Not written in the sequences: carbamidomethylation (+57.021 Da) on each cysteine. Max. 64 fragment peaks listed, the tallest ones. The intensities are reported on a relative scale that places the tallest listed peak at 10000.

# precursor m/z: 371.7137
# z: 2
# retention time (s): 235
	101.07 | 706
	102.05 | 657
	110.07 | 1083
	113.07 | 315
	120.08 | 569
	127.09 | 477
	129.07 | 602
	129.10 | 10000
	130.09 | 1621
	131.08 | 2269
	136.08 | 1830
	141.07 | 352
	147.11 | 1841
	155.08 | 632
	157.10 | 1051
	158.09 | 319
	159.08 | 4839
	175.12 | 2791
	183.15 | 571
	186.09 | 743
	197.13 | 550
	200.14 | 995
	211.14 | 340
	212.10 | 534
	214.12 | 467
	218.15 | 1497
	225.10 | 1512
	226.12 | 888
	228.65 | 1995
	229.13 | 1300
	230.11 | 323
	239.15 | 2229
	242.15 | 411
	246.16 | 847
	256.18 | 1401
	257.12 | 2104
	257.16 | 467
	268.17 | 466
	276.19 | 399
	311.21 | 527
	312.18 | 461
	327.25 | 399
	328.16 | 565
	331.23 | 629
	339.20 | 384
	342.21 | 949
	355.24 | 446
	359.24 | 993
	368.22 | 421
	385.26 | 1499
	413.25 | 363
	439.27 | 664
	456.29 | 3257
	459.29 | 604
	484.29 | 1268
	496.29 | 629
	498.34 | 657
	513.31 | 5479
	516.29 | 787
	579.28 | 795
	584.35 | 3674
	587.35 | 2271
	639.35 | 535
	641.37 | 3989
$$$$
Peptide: TGAGPLAR 0.99
Mods: none | Precursor mass error: -0.7 ppm | Observed mass: 741.413 Da | Order not fixed by the main ion series: none
Marked peaks: {"y5": 513.31, "b2": 159.08, "y7": 641.37, "y6": 584.35, "y4": 456.29, "y1": 175.12, "a2": 131.08, "y4 2+": 228.65, "y2-NH3": 229.13, "y3": 359.24, "y3-NH3": 342.21, "AGP internal": 226.12, "y2": 246.16, "GAG internal": 186.09, "GA-CO internal": 101.07, "y4-NH3": 439.27, "GP internal": 155.08, "y5-NH3": 496.29, "GA internal": 129.07, "PL-CO internal": 183.15, "b3-H2O": 212.10, "GP-CO internal": 127.09, "y5 2+": 257.16, "GPL internal": 268.17, "AGPL internal": 339.20, "b2-H2O": 141.07, "PL internal": 211.14, "b3": 230.11, "y1-NH3": 158.09}

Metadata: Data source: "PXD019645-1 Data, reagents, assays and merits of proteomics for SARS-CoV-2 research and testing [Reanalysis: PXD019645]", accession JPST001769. The proteins were cleaved with trypsin. Acquisition was done on Orbitrap Fusion Lumos.